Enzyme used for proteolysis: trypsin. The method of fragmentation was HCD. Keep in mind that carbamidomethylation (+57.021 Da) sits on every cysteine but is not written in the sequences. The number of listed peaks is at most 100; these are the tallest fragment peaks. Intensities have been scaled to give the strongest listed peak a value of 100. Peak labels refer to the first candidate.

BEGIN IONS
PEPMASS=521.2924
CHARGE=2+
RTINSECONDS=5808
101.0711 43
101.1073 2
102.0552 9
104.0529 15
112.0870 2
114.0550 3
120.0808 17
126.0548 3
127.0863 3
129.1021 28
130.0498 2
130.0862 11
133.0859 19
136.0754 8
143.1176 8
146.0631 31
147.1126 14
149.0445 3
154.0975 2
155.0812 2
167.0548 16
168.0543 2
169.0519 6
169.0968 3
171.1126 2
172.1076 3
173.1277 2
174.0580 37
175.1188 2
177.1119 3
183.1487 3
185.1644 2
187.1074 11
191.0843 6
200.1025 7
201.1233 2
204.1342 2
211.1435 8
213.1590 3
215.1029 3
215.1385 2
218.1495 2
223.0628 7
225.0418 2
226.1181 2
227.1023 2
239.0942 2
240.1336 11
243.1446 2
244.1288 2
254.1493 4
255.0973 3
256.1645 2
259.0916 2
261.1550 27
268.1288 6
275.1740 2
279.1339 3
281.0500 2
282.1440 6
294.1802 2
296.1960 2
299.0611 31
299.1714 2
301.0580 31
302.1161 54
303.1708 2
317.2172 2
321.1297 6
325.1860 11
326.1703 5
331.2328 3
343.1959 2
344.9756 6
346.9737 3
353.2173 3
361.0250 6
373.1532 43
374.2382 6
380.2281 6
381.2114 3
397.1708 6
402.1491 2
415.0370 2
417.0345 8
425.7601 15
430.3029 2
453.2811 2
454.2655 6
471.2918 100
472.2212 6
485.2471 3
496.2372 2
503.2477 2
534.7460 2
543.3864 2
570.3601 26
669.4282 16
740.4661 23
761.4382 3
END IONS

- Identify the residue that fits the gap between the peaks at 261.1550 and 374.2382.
  It works out to 113.0832, which fits leucine or isoleucine (L/I) (residue mass 113.0841).

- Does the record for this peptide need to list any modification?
  Yes, specifically acetylation on the N-terminus.

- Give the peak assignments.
  immonium Q = 101.0711, immonium K = 101.1073, immonium M = 104.0529, y1-H2O = 129.1021, y1-NH3 = 130.0862, int. AV-CO = 143.1176, a1 = 146.0631, y1 = 147.1126, int. AV = 171.1126, int. QA-CO = 172.1076, b1 = 174.0580, int. PL-CO = 183.1487, int. QA = 200.1025, int. PL = 211.1435, y2-H2O = 243.1446, y2-NH3 = 244.1288, y2 = 261.1550, int. VVP = 296.1960, int. QAV = 299.1714, b2 = 302.1161, int. PLN = 325.1860, b3 = 373.1532, y3 = 374.2382, y4-H2O = 453.2811, y4-NH3 = 454.2655, y4 = 471.2918, b4 = 472.2212, y5 = 570.3601, y6 = 669.4282, y7 = 740.4661

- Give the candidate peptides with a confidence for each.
  [+42.0106]-MQAVVPLNK
Probability correct: 99%
Could also be: nothing close

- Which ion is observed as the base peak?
  m/z 471.2918 is y4: the last 4 residues (PLNK), charge 1+.

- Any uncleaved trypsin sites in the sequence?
  It has none.